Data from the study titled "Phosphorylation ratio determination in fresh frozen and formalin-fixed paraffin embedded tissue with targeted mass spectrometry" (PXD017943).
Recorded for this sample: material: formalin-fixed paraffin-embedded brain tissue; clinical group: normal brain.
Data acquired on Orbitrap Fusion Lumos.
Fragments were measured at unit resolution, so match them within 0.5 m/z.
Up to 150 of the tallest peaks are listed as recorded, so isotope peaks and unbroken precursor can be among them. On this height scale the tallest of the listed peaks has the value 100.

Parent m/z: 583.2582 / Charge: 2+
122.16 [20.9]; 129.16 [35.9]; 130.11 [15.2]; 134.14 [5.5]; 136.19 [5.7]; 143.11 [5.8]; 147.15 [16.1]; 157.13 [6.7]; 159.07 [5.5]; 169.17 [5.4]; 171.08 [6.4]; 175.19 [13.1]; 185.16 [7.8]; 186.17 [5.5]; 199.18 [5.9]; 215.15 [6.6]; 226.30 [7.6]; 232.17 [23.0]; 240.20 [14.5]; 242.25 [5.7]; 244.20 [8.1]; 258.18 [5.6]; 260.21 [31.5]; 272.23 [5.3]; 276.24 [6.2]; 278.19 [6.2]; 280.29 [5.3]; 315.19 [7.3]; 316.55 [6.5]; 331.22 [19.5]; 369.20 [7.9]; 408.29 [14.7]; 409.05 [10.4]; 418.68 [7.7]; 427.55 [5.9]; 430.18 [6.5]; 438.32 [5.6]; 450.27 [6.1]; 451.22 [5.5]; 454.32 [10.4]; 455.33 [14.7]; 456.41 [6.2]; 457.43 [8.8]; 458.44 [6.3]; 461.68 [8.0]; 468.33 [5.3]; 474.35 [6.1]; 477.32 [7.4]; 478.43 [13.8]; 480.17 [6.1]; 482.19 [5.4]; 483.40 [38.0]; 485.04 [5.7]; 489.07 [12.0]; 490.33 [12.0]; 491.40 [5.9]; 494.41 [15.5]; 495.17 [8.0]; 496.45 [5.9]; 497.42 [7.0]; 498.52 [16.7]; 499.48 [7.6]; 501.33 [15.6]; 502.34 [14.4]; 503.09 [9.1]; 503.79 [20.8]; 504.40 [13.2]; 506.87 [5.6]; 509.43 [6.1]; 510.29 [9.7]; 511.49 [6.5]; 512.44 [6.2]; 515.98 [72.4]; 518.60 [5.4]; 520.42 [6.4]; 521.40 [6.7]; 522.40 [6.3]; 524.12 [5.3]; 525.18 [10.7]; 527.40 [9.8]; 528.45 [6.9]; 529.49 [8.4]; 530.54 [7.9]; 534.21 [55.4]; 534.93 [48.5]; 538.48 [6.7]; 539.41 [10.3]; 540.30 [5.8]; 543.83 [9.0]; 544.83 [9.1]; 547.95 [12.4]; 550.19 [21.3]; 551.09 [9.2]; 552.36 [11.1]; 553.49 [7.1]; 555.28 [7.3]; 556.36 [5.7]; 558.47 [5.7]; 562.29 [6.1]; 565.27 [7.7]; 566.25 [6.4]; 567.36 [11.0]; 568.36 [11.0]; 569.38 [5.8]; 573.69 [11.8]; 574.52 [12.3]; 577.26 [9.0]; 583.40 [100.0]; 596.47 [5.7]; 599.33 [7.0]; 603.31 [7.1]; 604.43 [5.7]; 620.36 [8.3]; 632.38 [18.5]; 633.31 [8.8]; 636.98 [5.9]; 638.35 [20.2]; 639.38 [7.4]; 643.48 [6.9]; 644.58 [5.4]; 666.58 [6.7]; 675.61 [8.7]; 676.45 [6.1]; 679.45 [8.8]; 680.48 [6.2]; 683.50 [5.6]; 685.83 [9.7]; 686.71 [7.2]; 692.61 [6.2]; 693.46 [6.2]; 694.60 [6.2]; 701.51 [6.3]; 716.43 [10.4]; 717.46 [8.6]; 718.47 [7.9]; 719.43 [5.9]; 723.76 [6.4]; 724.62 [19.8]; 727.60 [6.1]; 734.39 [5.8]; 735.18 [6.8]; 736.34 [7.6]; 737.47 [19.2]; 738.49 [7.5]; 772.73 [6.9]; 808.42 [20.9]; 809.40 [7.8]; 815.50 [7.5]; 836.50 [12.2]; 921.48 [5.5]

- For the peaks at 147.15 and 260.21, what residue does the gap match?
  Measured gap 113.06 versus residue mass 113.08: a match to leucine or isoleucine (L/I).

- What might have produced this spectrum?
  #1 AC[Carbamidomethyl]VVHGS[Phospho]DLK [secure, 99%]

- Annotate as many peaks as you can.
  129.16 is y1-H2O, 147.15 is y1, 232.17 is b2, 242.25 is y2-H2O, 260.21 is y2, 331.22 is b3, 430.18 is b4, 501.33 is y5-H3PO4, 524.12 is y4-H2O, 534.21 is parent-H3PO4++, 567.36 is b5, 574.52 is parent-H2O++, 599.33 is y5, 638.35 is y6-H3PO4, 639.38 is y6-H3PO4 iso1, 736.34 is y6, 737.47 is y7-H3PO4, 738.49 is y7-H3PO4 iso1, 808.42 is b8-H3PO4, 809.40 is b8-H3PO4 iso1, 836.50 is y8-H3PO4, 921.48 is b9-H3PO4

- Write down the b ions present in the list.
  b2, b3, b4 and b5.

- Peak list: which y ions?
  y1, y2, y5 and y6.

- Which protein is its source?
  Sodium/potassium-transporting ATPase subunit alpha-1 (ATP1A1, P05023), residues 662 to 671; it is shared, with other genes numbering 1.